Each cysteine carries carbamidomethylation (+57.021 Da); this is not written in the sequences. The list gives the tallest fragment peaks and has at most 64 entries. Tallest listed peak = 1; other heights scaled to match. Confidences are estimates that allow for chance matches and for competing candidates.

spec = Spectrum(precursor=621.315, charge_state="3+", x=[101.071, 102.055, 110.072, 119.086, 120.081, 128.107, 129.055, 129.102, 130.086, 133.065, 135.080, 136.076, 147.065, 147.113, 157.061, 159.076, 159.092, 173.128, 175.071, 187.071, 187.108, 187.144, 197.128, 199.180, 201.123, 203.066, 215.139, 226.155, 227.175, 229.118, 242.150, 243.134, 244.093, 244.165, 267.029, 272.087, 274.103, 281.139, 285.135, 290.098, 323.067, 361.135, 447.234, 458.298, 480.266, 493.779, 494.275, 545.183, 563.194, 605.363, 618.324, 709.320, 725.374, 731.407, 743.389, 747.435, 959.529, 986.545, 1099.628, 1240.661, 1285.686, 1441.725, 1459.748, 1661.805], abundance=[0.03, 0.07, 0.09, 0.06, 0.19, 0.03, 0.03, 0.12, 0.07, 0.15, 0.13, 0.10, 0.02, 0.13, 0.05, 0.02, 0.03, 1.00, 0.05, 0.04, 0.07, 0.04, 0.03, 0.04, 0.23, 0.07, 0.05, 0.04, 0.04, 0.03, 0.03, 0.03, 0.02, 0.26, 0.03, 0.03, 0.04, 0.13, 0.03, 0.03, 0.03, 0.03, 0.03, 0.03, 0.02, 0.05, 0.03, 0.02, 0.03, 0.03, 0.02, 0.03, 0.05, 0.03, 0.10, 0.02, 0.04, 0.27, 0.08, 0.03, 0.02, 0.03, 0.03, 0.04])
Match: SLSDSSGELPFHFTLPK, 99%
Molecular formula: C85H128N20O27 | Monoisotopic mass: 1860.9258 Da | Cleavages seen: 9 of 16 | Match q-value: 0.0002 | Protein match: TP53-binding protein 1 (tp53bp1, A0A8M6Z753) | Neutral mass: 1860.923 Da | Order not fixed by the main ion series: S1-L2, S3-D4, G7-E8, P10-H12, T14-L15
Matched peaks:
| m/z | ion |
|---|---|
| 173.13 | a2 |
| 986.55 | y8 |
| 244.17 | y2 |
| 201.12 | b2 |
| 120.08 | imm. F |
| 147.11 | y1 |
| 129.10 | y1-H2O |
| 743.39 | internal-PFHFTL |
| 110.07 | imm. H |
| 1099.63 | y9 |
| 203.07 | internal-SD |
| 130.09 | y1-NH3 |
| 102.06 | imm. E |
| 157.06 | internal-SS-H2O |
| 215.14 | internal-TL |
| 175.07 | internal-SS |
| 493.78 | y8 2+ |
| 1661.81 | y15 |
| 226.16 | y2-H2O |
| 187.07 | internal-GE |
| 187.14 | internal-TL-CO |
| 274.10 | internal-SGE |
| 1459.75 | y13 |
| 272.09 | internal-SDS-H2O |
| 458.30 | y4 |
| 197.13 | internal-TL-H2O |
| 285.14 | internal-FH |
| 243.13 | internal-EL |
| 290.10 | internal-SDS |
| 605.36 | y5 |
| 361.14 | internal-SSGE |
| 159.08 | internal-GE-CO |
| 1285.69 | y11 |

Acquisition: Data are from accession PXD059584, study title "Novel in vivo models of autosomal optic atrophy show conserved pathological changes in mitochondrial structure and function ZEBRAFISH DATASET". The sample derives from Danio rerio. Sample details: material: larval heads. For digestion, trypsin was used. The data come from Q Exactive. The peak lists were processed by MaxQuant, which moves fragments of known charge to their 1+ m/z.